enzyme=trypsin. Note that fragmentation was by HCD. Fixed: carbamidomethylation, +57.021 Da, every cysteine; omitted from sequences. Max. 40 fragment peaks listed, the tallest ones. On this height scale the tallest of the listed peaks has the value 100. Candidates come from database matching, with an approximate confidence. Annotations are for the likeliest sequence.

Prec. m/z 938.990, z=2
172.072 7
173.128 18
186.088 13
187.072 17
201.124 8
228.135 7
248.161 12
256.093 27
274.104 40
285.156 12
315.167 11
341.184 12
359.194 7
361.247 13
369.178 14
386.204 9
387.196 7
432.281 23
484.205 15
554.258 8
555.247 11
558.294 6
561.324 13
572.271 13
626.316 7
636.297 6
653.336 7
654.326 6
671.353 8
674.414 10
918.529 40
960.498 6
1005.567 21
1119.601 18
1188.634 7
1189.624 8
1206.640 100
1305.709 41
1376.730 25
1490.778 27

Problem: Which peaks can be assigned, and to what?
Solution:
173.13	int. SI-CO
186.09	int. NA
187.07	b2
201.12	int. SI
228.14	int. IN
248.16	y2
256.09	b3-H2O
274.10	b3
285.16	int. NAV
315.17	int. SIN
361.25	y3
369.18	b4-H2O
386.20	int. SINA
432.28	y4
484.21	b5-NH3
554.26	b6-H2O
555.25	b6-NH3
558.29	int. PFLEA
561.32	y5
572.27	b6
653.34	b7-H2O
674.41	y6
918.53	y8
1005.57	y9
1119.60	y10
1188.63	y11-H2O
1189.62	y11-NH3
1206.64	y11
1305.71	y12
1376.73	y13
1490.78	y14

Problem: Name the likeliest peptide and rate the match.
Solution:
1. GESINAVSNSPFLEALTK: 99%

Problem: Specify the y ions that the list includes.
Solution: y2, y3, y4, y5, y6, y8, y9, y10, y11, y12, y13 and y14.

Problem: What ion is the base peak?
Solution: m/z 1206.640: y11, the last 11 residues (SNSPFLEALTK), charge 1+.

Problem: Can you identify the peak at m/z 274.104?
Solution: Ion b3 is the peak at m/z 274.104: the first 3 residues (GES), charge 1+.

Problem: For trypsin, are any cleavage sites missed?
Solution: None present.